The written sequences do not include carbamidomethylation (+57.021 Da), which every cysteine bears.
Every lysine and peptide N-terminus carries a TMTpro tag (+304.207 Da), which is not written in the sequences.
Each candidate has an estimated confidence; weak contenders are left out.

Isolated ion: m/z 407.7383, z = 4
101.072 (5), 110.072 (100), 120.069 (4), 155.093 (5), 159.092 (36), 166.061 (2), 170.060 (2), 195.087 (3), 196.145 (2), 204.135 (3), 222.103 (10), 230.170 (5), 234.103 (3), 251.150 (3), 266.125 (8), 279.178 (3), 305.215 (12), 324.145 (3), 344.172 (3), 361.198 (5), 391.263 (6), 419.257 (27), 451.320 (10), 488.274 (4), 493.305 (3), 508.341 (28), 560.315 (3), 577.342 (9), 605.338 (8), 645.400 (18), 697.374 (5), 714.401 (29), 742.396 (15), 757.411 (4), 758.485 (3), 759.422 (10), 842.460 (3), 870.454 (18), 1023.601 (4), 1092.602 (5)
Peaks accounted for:
451.32: y1 +K
508.34: y2 +G
645.40: y3 +H
758.49: y4 +L
1023.60: y6 +HQ
419.26: b1 +N
605.34: b2 +W
742.40: b3 +H
870.45: b4 +Q
391.26: a1
577.34: a2
714.40: a3
842.46: a4
195.09: internal HG
251.15: internal LH
266.13: internal HQ
324.15: internal WH
101.07: imm Q
110.07: imm H
159.09: imm W
305.22: cleaved tag
Peptide: NWHQLHGK
Match confidence: very high, 99%
Other contenders: none
Mods: only the fixed ones; Chemical formula: C62[13C]14H116N18[15N]4O17; Share of listed intensity explained: 81%; Bond coverage: 7 of 7; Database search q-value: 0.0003; Source protein: Tumor necrosis factor receptor superfamily member 6 (FAS, P25445); Residues: 280-287; Stretches of unproven order: none

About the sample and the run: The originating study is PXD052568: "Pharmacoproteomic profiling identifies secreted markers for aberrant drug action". Species: Homo sapiens. Conditions of this sample: strain: HepaRG. Cleavage enzyme: trypsin.